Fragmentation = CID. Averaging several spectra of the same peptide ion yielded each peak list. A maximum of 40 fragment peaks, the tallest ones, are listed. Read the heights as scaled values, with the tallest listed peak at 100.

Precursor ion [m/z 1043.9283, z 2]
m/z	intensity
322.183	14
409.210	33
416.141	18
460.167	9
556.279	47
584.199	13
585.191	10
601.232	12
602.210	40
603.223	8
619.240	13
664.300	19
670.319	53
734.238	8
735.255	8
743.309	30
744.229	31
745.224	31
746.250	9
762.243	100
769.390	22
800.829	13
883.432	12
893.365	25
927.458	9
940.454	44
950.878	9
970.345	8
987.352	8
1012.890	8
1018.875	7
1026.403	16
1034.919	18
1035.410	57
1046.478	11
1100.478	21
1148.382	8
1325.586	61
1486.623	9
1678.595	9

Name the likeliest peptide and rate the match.
EGDWNC[Carbamidomethyl]PQC[Carbamidomethyl]GNVNFSFR, 99%

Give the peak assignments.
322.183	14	y2
409.210	33	y3
416.141	18	?
460.167	9	?
556.279	47	y4
584.199	13	b5-18
585.191	10	b5-17
601.232	12	?
602.210	40	b5
603.223	8	b5 iso1
619.240	13	?
664.300	19	?
670.319	53	y5
734.238	8	a6
735.255	8	?
743.309	30	y12^2
744.229	31	b6-18
745.224	31	b6-17
746.250	9	?
762.243	100	b6
769.390	22	y6
800.829	13	?
883.432	12	y7
893.365	25	y14^2
927.458	9	?
940.454	44	y8
950.878	9	y15^2
970.345	8	b8-17
987.352	8	b8
1012.890	8	?
1018.875	7	?
1026.403	16	?
1034.919	18	precursor-18^2
1035.410	57	precursor-17^2
1046.478	11	?
1100.478	21	y9
1148.382	8	?
1325.586	61	y11
1486.623	9	?
1678.595	9	b14

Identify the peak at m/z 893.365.
m/z 893.365 is assigned as y14^2, that is, the last 14 residues (WNCPQCGNVNFSFR), charge 2+.

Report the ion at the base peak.
Ion b6 is the peak at m/z 762.243: the first 6 residues (EGDWNC), charge 1+.

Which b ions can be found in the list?
b5, b6, b8 and b14.